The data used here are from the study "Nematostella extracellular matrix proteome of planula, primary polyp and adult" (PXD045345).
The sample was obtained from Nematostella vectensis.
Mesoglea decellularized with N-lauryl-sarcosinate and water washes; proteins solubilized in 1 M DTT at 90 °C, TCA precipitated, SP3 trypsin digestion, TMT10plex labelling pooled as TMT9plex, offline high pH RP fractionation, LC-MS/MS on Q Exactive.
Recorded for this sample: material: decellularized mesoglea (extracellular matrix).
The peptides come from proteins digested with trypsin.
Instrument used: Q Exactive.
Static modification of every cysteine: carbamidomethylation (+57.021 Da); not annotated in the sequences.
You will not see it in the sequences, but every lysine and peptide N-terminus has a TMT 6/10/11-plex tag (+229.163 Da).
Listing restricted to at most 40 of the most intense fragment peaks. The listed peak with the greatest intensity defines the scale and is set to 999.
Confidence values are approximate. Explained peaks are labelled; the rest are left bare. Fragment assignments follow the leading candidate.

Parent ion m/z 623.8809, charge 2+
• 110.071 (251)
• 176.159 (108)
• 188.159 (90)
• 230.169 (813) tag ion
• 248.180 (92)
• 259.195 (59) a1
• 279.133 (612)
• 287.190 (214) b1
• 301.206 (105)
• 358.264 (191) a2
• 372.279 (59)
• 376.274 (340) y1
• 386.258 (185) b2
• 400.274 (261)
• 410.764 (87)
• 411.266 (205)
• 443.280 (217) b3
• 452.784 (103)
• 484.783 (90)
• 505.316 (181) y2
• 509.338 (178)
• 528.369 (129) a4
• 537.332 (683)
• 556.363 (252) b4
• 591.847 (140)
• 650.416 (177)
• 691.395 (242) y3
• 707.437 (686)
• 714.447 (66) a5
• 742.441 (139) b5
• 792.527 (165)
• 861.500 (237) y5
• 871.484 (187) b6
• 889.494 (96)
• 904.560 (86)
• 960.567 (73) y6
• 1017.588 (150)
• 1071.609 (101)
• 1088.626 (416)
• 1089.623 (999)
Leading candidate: GVGLWEK
Confidence: very strong, 99%
Also possible: none
PTMs: only the fixed ones; Elemental formula: C53[13C]8H97N11[15N]2O14; Theoretical neutral mass: 1245.7487 Da; Mass error: -1.2 ppm; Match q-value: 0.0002; Protein match: Nucleoporin Nup133/Nup155-like C-terminal domain-containing protein (NEMVEDRAFT_v1g242878, A7S4X1); Residues: 409-415